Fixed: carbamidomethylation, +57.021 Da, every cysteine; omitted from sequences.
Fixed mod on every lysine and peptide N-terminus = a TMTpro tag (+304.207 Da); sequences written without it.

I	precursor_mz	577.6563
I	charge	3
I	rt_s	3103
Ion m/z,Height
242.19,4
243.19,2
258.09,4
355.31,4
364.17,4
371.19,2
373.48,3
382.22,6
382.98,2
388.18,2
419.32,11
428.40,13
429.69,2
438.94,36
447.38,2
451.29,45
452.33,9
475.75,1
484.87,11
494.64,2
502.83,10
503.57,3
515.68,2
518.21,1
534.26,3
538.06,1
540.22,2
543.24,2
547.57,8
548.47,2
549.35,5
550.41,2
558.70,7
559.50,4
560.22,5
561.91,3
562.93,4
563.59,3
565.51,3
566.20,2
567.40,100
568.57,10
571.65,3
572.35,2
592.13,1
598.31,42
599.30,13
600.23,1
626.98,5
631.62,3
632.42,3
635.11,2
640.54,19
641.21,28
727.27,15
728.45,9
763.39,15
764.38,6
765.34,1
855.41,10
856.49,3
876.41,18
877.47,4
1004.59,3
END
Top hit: DQSQIQEFK (0.99)
PTMs: only the fixed ones
Elemental formula: C64[13C]14H125N15[15N]4O24
Explained intensity: 75%
Bonds covered: 5 of 8
Observed mass: 1729.947 Da
Termini: one end was not made by the enzyme
Residues the ladder does not order: D1-Q4
Ions assigned: 567.40 is b7++, 451.29 is y1, 598.31 is y2, 438.94 is b5++, 641.21 is b8++, 876.41 is b5, 763.39 is b4, 727.27 is y3, 428.40 is y4++, 599.30 is y2 13C, 484.87 is y5++, 419.32 is y4-H2O++, 855.41 is y4, 502.83 is b6++, 452.33 is y1 13C, 728.45 is y3 13C, 764.38 is b4 13C, 382.22 is b4++, 364.17 is y3++, 877.47 is b5 13C, 1004.59 is b6, 856.49 is y4 13C, 429.69 is b5-H2O++

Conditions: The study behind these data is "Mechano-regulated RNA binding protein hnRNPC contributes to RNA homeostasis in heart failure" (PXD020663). The origin of the sample is Homo sapiens. The proteins were cleaved with trypsin. These are CID spectra acquired on Orbitrap Fusion Lumos. Fragments were measured at unit resolution, so match them within 0.5 m/z.